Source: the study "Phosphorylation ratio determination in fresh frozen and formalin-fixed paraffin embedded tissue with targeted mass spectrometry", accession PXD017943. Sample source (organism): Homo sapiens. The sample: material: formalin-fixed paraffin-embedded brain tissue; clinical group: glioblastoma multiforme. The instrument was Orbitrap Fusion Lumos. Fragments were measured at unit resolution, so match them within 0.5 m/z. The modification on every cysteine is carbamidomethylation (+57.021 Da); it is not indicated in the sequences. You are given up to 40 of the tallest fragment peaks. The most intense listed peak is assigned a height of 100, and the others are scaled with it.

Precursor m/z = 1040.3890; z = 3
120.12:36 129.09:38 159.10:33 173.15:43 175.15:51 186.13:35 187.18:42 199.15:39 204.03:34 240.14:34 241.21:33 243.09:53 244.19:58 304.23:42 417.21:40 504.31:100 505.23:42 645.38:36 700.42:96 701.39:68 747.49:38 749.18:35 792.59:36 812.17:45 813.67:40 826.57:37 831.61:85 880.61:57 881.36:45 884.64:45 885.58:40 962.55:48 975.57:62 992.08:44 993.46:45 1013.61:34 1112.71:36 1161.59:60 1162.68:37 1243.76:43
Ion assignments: -
Top candidate: unassigned